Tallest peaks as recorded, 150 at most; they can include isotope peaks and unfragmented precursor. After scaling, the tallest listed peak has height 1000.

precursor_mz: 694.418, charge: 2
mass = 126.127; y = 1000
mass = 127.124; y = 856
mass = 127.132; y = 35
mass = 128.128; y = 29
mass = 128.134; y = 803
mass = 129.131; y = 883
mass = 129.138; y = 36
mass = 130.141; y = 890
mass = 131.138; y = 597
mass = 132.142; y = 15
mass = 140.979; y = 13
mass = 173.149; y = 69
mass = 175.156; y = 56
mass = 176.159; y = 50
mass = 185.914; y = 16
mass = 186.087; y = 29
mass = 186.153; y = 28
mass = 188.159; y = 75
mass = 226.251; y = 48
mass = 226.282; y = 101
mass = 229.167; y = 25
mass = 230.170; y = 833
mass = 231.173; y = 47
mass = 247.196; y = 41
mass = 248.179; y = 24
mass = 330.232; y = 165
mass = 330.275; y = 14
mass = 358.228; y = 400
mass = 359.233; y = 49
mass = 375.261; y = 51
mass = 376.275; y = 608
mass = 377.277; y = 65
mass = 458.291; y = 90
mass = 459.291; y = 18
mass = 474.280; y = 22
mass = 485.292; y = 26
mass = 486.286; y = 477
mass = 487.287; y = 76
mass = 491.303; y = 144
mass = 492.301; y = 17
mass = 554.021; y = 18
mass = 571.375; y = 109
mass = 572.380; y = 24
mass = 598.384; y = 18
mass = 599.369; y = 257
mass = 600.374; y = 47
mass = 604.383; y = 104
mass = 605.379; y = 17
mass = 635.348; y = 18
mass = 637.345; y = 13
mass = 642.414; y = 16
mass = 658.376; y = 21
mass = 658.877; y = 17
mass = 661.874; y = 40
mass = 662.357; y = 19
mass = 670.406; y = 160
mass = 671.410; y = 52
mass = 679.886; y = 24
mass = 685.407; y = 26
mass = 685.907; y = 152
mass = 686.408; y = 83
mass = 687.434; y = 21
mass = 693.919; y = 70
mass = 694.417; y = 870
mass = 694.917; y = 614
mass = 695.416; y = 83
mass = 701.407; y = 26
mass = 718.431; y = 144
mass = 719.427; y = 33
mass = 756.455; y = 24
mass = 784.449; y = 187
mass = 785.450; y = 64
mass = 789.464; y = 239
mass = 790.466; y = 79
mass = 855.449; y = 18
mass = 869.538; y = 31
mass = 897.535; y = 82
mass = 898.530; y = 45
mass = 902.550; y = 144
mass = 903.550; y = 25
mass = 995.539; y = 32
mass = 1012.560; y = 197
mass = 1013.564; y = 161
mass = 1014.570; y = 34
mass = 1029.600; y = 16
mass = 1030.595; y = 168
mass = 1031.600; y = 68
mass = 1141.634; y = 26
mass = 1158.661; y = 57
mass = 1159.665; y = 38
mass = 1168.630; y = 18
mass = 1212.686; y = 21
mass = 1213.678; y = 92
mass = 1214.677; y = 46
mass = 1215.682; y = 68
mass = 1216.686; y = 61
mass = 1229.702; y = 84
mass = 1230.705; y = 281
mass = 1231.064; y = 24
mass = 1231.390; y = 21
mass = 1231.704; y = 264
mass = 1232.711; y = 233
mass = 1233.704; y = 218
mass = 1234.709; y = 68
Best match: (+229.16)-QQIANLDK(+229.16), probability 0.99
PTMs: a TMT 6/10/11-plex tag on the N-terminus and a TMT 6/10/11-plex tag on K8 | Monoisotopic mass: 1386.8237 Da | Intensity explained: 81% | Bond coverage: 7 of 7 | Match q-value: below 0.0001 | Protein: Ubiquitin carboxyl-terminal hydrolase 39 (USP39, Q53GS9) | Position in protein: 200-207 | Protein's organism: Homo sapiens
Annotation: 126.127 tag reporter, 127.124 tag reporter, 127.132 tag reporter, 128.128 tag reporter, 128.134 tag reporter, 129.131 tag reporter, 129.138 tag reporter, 130.141 tag reporter, 131.138 tag reporter, 132.142 tag reporter 13C, 186.087 int AN, 230.170 tag ion, 231.173 tag ion 13C, 330.232 a1, 358.228 b1, 359.233 b1 13C, 376.275 y1, 377.277 y1 13C, 458.291 a2, 459.291 a2 13C, 474.280 y2-NH3, 486.286 b2, 487.287 b2 13C, 491.303 y2, 571.375 a3, 572.380 a3 13C, 599.369 b3, 600.374 b3 13C, 604.383 y3, 642.414 a4, 670.406 b4, 671.410 b4 13C, 685.407 prec-H2O++, 685.907 prec-NH3++, 686.408 prec-NH3++ 13C, 694.417 prec++, 694.917 prec++ 13C, 695.416 prec++ 13C2, 701.407 y4-NH3, 718.431 y4, 756.455 a5, 784.449 b5, 785.450 b5 13C, 789.464 y5, 790.466 y5 13C, 869.538 a6, 897.535 b6, 898.530 b6 13C, 902.550 y6, 903.550 y6 13C, 995.539 b7-NH3, 1012.560 b7, 1013.564 b7 13C, 1014.570 b7 13C2

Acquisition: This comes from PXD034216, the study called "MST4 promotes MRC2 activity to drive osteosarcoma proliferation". This one is from Homo sapiens. Recorded for this sample: strain: SaOS-2; material: osteosarcoma cells; tmt mix: MST4 overexpression and empty vector control, three replicates each. The peptides come from proteins digested with trypsin. Run on Orbitrap Fusion, fragmented with HCD.